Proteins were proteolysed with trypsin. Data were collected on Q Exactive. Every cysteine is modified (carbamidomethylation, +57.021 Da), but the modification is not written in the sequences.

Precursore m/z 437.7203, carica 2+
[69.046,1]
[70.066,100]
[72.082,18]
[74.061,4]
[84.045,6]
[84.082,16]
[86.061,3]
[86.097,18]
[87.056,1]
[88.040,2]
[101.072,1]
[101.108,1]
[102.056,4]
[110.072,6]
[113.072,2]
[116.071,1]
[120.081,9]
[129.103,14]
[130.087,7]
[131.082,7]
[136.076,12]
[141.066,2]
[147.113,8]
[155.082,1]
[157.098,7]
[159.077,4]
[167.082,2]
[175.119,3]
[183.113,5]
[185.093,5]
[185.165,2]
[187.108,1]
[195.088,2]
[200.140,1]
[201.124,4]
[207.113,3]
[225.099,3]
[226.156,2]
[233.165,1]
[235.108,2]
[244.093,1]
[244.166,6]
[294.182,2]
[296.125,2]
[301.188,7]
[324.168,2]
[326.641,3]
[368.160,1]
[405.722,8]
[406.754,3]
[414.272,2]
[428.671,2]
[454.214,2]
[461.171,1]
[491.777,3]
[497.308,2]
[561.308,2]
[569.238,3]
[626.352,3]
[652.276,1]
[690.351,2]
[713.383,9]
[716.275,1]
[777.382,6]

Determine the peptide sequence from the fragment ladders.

The precursor m/z of 437.7203 at charge 2+ translates to a neutral mass of 873.426 Da.

Stepping through the y ions from the C-terminus, beginning from water plus a proton (19.018):
y1 147.113: +128.095 = K
y2 244.166: +97.053 = P
y3 301.188: +57.022 = G
y4 414.272: +113.084 = L/I
y5 561.308: +147.036 = M(+15.99)
y6 690.351: +129.043 = E
y7 777.382: +87.031 = S
Interval from the last y ion to the full peptide (MH+): 97.05 = P

Beginning at a proton (1.007), read the b ions from the N-terminus:
b2 185.093: +184.086 = a gap (could be P + S, in either order)
b4 461.171: +276.078 = a gap (could be E + M(+15.99), in either order)

The match is PSEM(+15.99)LGPK (calculated mass 873.427 Da). The mass differences alone cannot distinguish L from I.

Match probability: 0.99
Interpreted peaks: y1 147.113 | y2 244.166 | y3 301.188 | y4 414.272 | y5 561.308 | y6 690.351 | y7 777.382 | b2 185.093 | b4 461.171 | y1-H2O 129.103 | y1-NH3 130.087 | y2-H2O 226.156 | y5-CH4SO 497.308 | y6-CH4SO 626.352 | y7-CH4SO 713.383 | b2-H2O 167.082 | b3-H2O 296.125 | a2 157.098 | precursor-CH4SO^2 405.722 | internal-GP 155.082 | P immonium 70.066 | E-H2O immonium 84.045 | K-NH3 immonium 84.082 | L/I immonium 86.097 | K immonium 101.108 | E immonium 102.056